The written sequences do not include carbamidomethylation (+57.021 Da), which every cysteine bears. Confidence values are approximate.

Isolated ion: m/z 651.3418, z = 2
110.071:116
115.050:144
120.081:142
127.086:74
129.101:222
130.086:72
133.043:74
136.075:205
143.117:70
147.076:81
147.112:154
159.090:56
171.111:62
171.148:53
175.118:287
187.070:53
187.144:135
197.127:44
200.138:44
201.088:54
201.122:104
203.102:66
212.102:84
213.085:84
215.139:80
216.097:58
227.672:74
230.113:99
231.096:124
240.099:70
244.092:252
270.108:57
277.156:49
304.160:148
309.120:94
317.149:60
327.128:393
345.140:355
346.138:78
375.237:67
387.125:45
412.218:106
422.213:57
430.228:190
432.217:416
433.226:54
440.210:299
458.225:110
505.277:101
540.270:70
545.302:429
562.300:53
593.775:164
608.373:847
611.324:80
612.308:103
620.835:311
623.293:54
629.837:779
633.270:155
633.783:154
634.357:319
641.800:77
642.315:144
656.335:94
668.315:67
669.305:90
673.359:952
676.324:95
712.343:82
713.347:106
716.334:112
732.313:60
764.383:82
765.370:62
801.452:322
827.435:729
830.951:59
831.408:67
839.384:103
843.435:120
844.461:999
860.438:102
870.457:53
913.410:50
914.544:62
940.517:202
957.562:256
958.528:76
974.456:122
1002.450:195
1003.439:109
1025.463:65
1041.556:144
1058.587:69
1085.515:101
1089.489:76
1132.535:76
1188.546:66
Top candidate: GGETIK[+43.0058]QLQER [0.90]
PTMs: carbamylation on K6
Chemical formula: C53H92N18O20
Monoisotopic mass: 1300.6735 Da
Cleavages seen: 9 of 10
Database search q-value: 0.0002
Neutral mass: 1300.669 Da
Order taken from the database: none
Labelled peaks: 115.050: b2 | 175.118: y1 | 187.070: internal-GE | 187.144: internal-TI-CO | 197.127: internal-TI-H2O | 203.102: internal-ET-CO | 213.085: internal-ET-H2O | 215.139: internal-TI | 216.097: a3 | 231.096: internal-ET | 244.092: b3 | 304.160: y2 | 327.128: b4-H2O | 345.140: b4 | 430.228: a5 | 432.217: y3 | 440.210: b5-H2O | 458.225: b5 | 545.302: y4 | 656.335: y5-NH3 | 673.359: y5 | 827.435: y6-NH3 | 844.461: y6 | 870.457: b8 | 940.517: y7-NH3 | 1041.556: y8-NH3 | 1058.587: y8

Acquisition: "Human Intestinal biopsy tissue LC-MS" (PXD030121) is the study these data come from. The analysed material came from Homo sapiens. Proteomic analysis of colon biopsy tissue from ulcerative colitis patients, comparing responders and non-responders to infliximab, and severe versus mild disease without infliximab history. The aim is to identify candidate drug targets and predictors of non-response to infliximab. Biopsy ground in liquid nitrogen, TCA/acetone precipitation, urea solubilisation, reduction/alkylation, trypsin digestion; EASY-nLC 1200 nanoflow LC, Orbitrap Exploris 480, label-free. Experimental condition: material: colon biopsy tissue; clinical group: severe ulcerative colitis; treatment: none (no infliximab history). Proteolysis was carried out with trypsin. Setup: Orbitrap Exploris 480, HCD.